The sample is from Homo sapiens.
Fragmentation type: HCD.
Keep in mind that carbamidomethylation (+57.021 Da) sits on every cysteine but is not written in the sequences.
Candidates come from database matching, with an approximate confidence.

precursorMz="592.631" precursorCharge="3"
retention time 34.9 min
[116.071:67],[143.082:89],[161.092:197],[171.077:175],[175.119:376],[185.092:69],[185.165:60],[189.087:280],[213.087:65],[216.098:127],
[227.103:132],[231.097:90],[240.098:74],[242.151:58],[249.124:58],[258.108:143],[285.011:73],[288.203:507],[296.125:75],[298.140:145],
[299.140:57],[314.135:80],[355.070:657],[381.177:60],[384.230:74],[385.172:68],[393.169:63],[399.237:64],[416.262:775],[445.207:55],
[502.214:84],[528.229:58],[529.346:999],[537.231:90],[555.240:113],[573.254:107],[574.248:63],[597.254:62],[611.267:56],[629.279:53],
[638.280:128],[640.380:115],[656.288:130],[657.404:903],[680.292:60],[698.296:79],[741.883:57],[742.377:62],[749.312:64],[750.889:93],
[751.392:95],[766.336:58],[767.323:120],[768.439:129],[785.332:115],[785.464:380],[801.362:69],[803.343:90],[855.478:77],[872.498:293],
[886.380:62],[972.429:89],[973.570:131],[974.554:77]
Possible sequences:
1. TSSPEATETSQQLQLR, 0.99
PTMs: none | Formula: C72H122N22O30 | Backbone bonds with an ion: 12 of 15 | From protein: NFATC2-interacting protein (NFATC2IP, Q8NCF5) | Position in protein: 336-351 | Protein's organism: Homo sapiens | Residues whose order the peaks leave open: T1-S2, P4-E5, T7-E8
Fragment assignments: y4 = 529.346, y5 = 657.404, y3 = 416.262, y2 = 288.203, y6 = 785.464, y1 = 175.119, y7 = 872.498, b2 = 189.087, a2 = 161.092, b2-H2O = 171.077, int(PEA) = 298.140, b3-H2O = 258.108, int(PE) = 227.103, b7-H2O = 656.288, y6-NH3 = 768.439, int(SQ) = 216.098, y5-NH3 = 640.380, b8-H2O = 785.332, b6-H2O = 555.240, b6 = 573.254, y13++ iso1 = 751.392, y13++ = 750.889, b8 = 803.343, int(TE) = 231.097, b5 = 502.214, int(SPE) = 314.135, y7-NH3 = 855.478, int(SPE-H2O) = 296.125, int(SP) = 185.092, int(SPEA) = 385.172, int(TE-H2O) = 213.087, y3-NH3 = 399.237, y13-NH3++ = 742.377, b9-H2O = 886.380, int(PEATE) = 528.229, int(QL) = 242.151, y13-H2O++ = 741.883, int(TSQQ) = 445.207, int(PEATET) = 629.279